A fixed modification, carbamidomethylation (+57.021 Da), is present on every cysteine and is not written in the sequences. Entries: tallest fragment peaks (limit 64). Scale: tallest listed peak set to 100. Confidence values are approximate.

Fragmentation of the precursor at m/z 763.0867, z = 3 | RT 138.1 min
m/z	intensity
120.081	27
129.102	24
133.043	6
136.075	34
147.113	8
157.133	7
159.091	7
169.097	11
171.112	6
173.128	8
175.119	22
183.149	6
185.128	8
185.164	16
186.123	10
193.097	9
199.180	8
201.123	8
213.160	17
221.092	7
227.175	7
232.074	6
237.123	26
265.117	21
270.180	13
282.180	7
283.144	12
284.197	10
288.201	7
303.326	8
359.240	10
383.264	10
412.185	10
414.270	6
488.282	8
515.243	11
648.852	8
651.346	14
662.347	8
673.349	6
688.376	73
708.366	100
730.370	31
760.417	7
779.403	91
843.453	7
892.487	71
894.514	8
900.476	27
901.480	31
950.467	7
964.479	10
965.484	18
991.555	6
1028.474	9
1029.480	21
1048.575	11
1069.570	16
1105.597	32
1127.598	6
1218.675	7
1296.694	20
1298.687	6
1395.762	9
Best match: LKIDTVCAPALGGVLAGYELAR - 0.50; alternatively IKIDTVCAPALGGVLAGYELAR - 0.50
The sequence fits with Ile and with Leu.
Marked peaks, taking the likeliest candidate:
* 133.043 = imm(C(cam))
* 136.075 = imm(Y)
* 157.133 = int AL-CO
* 169.097 = int AP
* 171.112 = int LG
* 173.128 = int TV-CO
* 175.119 = y1
* 185.128 = int AL
* 185.164 = int VL-CO
* 193.097 = int GY-CO
* 201.123 = int TV
* 213.160 = int VL
* 221.092 = int GY
* 232.074 = int CA
* 270.180 = int GVL
* 282.180 = int PAL
* 284.197 = int VLA
* 359.240 = y3
* 488.282 = y4
* 648.852 = b13++
* 651.346 = y5
* 708.366 = y6
* 779.403 = y7
* 892.487 = y8
* 901.480 = b8
* 991.555 = y9
* 1048.575 = y10
* 1069.570 = b10
* 1105.597 = y11
* 1218.675 = y12
* 1296.694 = b13
* 1395.762 = b14

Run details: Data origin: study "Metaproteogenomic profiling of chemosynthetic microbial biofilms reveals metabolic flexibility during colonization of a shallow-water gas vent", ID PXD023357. Peptides were generated by digestion with trypsin.